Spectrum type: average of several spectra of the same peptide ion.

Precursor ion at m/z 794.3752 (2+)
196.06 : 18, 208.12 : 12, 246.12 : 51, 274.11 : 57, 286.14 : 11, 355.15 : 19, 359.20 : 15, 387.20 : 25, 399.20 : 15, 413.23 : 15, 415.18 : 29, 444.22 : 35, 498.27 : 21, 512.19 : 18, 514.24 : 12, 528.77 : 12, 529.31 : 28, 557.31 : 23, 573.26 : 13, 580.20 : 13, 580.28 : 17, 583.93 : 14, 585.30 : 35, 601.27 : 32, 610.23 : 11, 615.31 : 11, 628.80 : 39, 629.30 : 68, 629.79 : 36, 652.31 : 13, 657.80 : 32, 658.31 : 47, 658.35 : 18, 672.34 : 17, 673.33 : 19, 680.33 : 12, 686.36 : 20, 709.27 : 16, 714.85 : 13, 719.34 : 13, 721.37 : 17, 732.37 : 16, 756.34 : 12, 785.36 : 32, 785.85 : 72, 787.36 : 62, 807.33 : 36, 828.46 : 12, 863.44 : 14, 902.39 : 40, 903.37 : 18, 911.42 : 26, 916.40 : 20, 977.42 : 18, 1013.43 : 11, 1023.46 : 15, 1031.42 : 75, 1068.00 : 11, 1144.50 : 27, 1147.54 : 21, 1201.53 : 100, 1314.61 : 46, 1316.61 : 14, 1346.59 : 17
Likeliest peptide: C(+57.02)LLGLEDDSSVHSR
Chance of being right: 99%
Modifications: carbamidomethylation on C1
Share of listed intensity explained: 58%
Stretches of unproven order: C1-L2, H12-R14
Peak identities:
- a_2, 246.12
- b_2, 274.11
- a_3, 359.20
- b_3, 387.20
- y_3, 399.20
- int LGLE, 413.23
- int GLED, 415.18
- b_4, 444.22
- y_4, 498.27
- a_5, 529.31
- b_5, 557.31
- y_5, 585.30
- y_11^2, 601.27
- y_12^2, 657.80
- y_12^2 M+1, 658.31
- y_6, 672.34
- precursor-H2O^2, 785.36
- precursor-NH3^2, 785.85
- y_7, 787.36
- y_8, 902.39
- b_8, 916.40
- y_9-H2O, 1013.43
- y_9, 1031.42
- y_10, 1144.50
- y_11, 1201.53
- y_12, 1314.61

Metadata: The sample originates from Zea mays. Spectra were acquired by CID fragmentation.